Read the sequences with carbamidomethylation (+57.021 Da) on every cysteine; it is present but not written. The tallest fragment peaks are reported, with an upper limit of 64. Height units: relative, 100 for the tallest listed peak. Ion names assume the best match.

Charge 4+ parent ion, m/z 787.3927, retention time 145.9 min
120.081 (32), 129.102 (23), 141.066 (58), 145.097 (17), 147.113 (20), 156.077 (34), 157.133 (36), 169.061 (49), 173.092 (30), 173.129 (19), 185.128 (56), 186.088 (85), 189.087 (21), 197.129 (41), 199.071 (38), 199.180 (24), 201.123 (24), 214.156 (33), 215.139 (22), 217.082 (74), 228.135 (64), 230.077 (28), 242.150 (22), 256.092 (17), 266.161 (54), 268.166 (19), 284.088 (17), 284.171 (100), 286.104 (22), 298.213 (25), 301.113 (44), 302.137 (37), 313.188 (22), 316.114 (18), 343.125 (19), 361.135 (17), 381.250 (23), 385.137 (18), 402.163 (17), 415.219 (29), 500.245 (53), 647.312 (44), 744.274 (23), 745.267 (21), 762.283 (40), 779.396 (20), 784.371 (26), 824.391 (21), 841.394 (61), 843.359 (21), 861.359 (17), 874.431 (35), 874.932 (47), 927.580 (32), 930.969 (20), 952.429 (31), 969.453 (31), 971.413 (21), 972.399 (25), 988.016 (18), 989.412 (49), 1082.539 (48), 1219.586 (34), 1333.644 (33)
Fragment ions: 147.113 = y1, 284.171 = y2, 500.245 = y4, 647.312 = y5, 784.371 = y6, 841.394 = y7, 969.453 = y8, 1082.539 = y9, 1219.586 = y10, 1333.644 = y11, 874.431 = y15++, 930.969 = y16++, 186.088 = b2, 301.113 = b3, 402.163 = b4, 762.283 = b8, 861.359 = b9, 989.412 = b10, 129.102 = y1-H2O, 266.161 = y2-H2O, 952.429 = y8-NH3, 169.061 = b2-NH3, 284.088 = b3-NH3, 385.137 = b4-NH3, 744.274 = b8-H2O, 745.267 = b8-NH3, 843.359 = b9-H2O, 971.413 = b10-H2O, 972.399 = b10-NH3, 145.097 = TA-CO internal, 157.133 = IA-CO internal, 173.092 = TA internal, 185.128 = IA internal, 189.087 = DT-CO internal, 197.129 = LT-H2O internal, 199.071 = DT-H2O internal, 214.156 = QI-CO internal, 215.139 = LT internal, 217.082 = DT internal, 228.135 = VQ internal, 230.077 = ND internal, 242.150 = QI internal, 298.213 = IAL internal, 302.137 = TAE internal, 313.188 = QIA internal, 361.135 = DTGS internal, 415.219 = LTAE internal, 120.081 = imm F, 874.932 = y15++ M+1
Rank 1: ANDTGSSEVQIALLTAEINHLQGHFSEHK
Assignment confidence: 99%
Calculated monoisotopic mass: 3145.5429 Da; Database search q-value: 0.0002; Source protein: Small ribosomal subunit protein uS15 (rpsO, B4F2C2); Residues: 19-47; Organism: Proteus mirabilis; Measured neutral mass: 3145.542 Da; Order not shown by the fragments: A1-N2, G5-E8, I11-L13, T15-I18, S26-E27

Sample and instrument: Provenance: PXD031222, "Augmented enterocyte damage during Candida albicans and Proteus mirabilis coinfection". The study covers Candida albicans and Proteus mirabilis HI4320. Proteins were subjected to digestion with trypsin. Spectrometer: Q Exactive HF.